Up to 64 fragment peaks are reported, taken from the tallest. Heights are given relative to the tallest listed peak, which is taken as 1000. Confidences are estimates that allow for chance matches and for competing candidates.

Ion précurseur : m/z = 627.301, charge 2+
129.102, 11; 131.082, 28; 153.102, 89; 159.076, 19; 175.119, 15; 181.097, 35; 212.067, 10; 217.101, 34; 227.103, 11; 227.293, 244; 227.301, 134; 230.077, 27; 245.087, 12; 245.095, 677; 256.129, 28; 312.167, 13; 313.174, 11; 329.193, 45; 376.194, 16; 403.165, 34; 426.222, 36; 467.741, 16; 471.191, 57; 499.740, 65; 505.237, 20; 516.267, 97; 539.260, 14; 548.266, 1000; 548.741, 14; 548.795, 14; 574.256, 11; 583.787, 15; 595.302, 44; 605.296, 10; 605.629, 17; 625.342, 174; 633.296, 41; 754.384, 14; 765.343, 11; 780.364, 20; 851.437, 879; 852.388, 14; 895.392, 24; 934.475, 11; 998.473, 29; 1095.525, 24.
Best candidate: SAPM(+15.99)PEPQAPGR
ID confidence: high, 99%
Formula: C52H84N16O18S
Bonds covered: 8 of 11
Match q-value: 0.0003
Measured neutral mass: 1252.587 Da
Peptide ends: one end was not made by the enzyme
Residues whose order the peaks leave open: P7-A9, P10-G11
Marked peaks:
* 131.082 = a2
* 159.076 = b2
* 175.119 = y1
* 217.101 = internal PM(+15.99)-CO
* 227.103 = internal PE
* 245.095 = internal PM(+15.99)
* 256.129 = b3
* 312.167 = y3-NH3
* 313.174 = y6(2+)
* 329.193 = y3
* 403.165 = b4
* 426.222 = y8(2+)
* 467.741 = y9-CH4SO(2+)
* 471.191 = internal PM(+15.99)PE
* 499.740 = y9(2+)
* 516.267 = y10-CH4SO(2+)
* 539.260 = y10-H2O(2+)
* 548.266 = y10(2+)
* 583.787 = y11(2+)
* 595.302 = parent-CH4SO(2+)
* 625.342 = y6
* 754.384 = y7
* 851.437 = y8
* 934.475 = y9-CH4SO
* 998.473 = y9
* 1095.525 = y10

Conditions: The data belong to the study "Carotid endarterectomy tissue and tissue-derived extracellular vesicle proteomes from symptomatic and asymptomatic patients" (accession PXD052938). The sample originates from Homo sapiens. The digestion used trypsin. Setup: Orbitrap Exploris 480, HCD.